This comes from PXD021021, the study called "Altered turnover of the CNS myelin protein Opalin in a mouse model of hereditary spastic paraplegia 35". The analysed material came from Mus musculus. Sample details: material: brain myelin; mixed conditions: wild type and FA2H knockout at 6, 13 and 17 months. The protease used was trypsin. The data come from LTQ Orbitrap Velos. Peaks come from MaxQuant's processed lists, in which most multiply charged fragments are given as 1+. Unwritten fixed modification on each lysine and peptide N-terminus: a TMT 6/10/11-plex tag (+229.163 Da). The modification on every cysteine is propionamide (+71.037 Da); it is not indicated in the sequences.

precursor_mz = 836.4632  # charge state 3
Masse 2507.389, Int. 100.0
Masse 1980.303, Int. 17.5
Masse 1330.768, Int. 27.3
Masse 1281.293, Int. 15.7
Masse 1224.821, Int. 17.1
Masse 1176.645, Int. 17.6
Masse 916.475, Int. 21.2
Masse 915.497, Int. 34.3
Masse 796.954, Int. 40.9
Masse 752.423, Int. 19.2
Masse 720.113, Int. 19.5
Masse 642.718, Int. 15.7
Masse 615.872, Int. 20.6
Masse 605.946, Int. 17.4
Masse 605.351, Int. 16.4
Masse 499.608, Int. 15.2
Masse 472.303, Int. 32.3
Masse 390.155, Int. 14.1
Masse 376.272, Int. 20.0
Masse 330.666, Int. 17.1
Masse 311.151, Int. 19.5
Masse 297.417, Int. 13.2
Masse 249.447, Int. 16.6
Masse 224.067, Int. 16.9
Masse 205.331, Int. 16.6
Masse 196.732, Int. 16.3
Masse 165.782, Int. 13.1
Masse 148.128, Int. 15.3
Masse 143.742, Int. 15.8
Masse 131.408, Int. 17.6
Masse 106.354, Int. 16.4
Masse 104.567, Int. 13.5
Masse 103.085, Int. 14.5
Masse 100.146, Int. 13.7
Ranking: {"KIQDGQTTYVYFDNK": "very likely"}
Modifications: only the fixed ones
Monoisotopic mass: 2506.3676 Da
Precursor mass error: +0.1 ppm
Share of listed intensity explained: 22%
Cleavages seen: 6 of 14
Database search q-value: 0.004
Protein match: Junctional adhesion molecule C (Jam3, Q9D8B7)
Protein positions: 69-83
Neutral mass: 2506.368 Da
Fragment assignments:
Masse 2507.389, Int. 100.0 "?"
Masse 1980.303, Int. 17.5 "?"
Masse 1330.768, Int. 27.3 "b8"
Masse 1281.293, Int. 15.7 "?"
Masse 1224.821, Int. 17.1 "?"
Masse 1176.645, Int. 17.6 "?"
Masse 916.475, Int. 21.2 "?"
Masse 915.497, Int. 34.3 "?"
Masse 796.954, Int. 40.9 "b10++"
Masse 752.423, Int. 19.2 "y4"
Masse 720.113, Int. 19.5 "?"
Masse 642.718, Int. 15.7 "?"
Masse 615.872, Int. 20.6 "?"
Masse 605.946, Int. 17.4 "?"
Masse 605.351, Int. 16.4 "y3"
Masse 499.608, Int. 15.2 "?"
Masse 472.303, Int. 32.3 "b4++"
Masse 390.155, Int. 14.1 "?"
Masse 376.272, Int. 20.0 "y1"
Masse 330.666, Int. 17.1 "?"
Masse 311.151, Int. 19.5 "?"
Masse 297.417, Int. 13.2 "?"
Masse 249.447, Int. 16.6 "?"
Masse 224.067, Int. 16.9 "?"
Masse 205.331, Int. 16.6 "?"
Masse 196.732, Int. 16.3 "?"
Masse 165.782, Int. 13.1 "?"
Masse 148.128, Int. 15.3 "?"
Masse 143.742, Int. 15.8 "?"
Masse 131.408, Int. 17.6 "?"
Masse 106.354, Int. 16.4 "?"
Masse 104.567, Int. 13.5 "?"
Masse 103.085, Int. 14.5 "?"
Masse 100.146, Int. 13.7 "?"